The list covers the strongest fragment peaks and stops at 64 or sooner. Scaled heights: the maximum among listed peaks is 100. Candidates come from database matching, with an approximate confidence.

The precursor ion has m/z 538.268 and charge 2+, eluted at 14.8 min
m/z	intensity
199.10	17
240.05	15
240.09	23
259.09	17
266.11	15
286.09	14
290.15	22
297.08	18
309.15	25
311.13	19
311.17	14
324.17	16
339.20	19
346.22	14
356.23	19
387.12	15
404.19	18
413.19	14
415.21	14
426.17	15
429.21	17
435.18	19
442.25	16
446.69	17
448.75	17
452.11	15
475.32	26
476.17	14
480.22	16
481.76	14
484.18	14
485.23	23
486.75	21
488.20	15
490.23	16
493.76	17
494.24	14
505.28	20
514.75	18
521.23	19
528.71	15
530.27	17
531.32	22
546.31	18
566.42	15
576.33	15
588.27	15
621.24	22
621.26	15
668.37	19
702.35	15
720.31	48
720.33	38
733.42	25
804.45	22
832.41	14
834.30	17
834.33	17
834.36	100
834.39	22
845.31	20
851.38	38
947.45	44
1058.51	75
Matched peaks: 290.15: y2 +N[+0.9840]R | 621.24: y5 +DTD | 311.13: y5²⁺ | 720.31: y6 +V | 834.36: y7 +N | 947.45: y8 +I | 356.23: b3 +KIN | 488.20: y4-H2O | 339.20: b3-NH3
Possible sequences: {"KINVDTDN[+0.9840]R": "90%"}
Modifications: deamidation on N8
Chemical formula: C43H74N14O18
Theoretical neutral mass: 1074.5306 Da
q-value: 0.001
Organism: Caulobacter vibrioides
Neutral mass: 1074.521 Da
Order not fixed by the main ion series: D5-D7, N8-R9

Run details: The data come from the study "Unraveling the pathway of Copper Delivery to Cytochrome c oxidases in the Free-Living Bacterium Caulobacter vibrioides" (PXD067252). This one is from Caulobacter vibrioides NA1000. Sample details: strain: NA1000; material: whole cells. Peptides were generated by digestion with trypsin. Source instrument: timsTOF Pro.